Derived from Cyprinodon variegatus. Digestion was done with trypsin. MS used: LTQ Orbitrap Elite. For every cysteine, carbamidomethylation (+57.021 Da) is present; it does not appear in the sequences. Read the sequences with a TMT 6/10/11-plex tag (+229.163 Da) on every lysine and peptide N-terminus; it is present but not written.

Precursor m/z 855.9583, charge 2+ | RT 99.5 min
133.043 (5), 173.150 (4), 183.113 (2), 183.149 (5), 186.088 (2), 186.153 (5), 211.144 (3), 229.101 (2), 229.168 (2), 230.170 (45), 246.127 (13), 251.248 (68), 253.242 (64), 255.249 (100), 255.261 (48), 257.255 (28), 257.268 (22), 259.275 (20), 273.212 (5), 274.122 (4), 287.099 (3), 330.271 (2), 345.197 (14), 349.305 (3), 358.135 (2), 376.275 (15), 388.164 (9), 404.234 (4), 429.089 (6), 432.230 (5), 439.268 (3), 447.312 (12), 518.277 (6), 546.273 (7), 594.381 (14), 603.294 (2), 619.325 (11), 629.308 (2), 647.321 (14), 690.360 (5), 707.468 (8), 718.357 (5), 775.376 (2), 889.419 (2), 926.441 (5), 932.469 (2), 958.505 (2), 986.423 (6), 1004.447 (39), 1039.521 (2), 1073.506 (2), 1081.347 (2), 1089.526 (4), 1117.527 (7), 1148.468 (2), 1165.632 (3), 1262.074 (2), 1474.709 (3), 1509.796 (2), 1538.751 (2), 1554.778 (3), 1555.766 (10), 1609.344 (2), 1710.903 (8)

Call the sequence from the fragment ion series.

Since the precursor at m/z 855.9583 has charge 2+, its neutral mass is 1709.902 Da.

y ladder (C-terminus first), start = water + proton (19.018):
y1 376.275: +357.257 = K(+229.16)
y2 447.312: +71.037 = A
y3 594.381: +147.069 = F
y4 707.468: +113.087 = L/I
y ion 1165.632: +458.164 = a gap, not read here
Between the last y ion and the whole peptide (MH+): 545.28 = possibly C(+57.02) + R, after taking off the terminal +229.16

We read the b series from the N-terminus, starting from a proton (1.007):
b1 345.197: +344.190 = D with the terminal +229.16
b2 432.230: +87.033 = S
b3 546.273: +114.043 = N
b4 647.321: +101.048 = T
b5 718.357: +71.036 = A
b6 775.376: +57.019 = G
b7 889.419: +114.043 = N
b8 1004.447: +115.028 = D
b9 1117.527: +113.080 = L/I
Last b -> MH+ - H2O (whole peptide): 575.37 = a gap, not read here

It matches DSNTAGNDIFAK, which is 1709.899 Da by calculation. These steps cannot tell L from I.

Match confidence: 99%
Ion assignments:
230.170,cleaved tag
1004.447,b(8)
376.275,y(1)
345.197,b(1)
647.321,b(4)
594.381,y(3)
447.312,y(2)
619.325,a(4)
707.468,y(4)
1710.903,precursor
546.273,b(3)
1117.527,b(9)
518.277,a(3)
690.360,a(5)
718.357,b(5)
432.230,b(2)
404.234,a(2)
1165.632,y(9)
287.099,internal-GND
889.419,b(7)
358.135,internal-AGND
775.376,b(6)
629.308,b(4)-H2O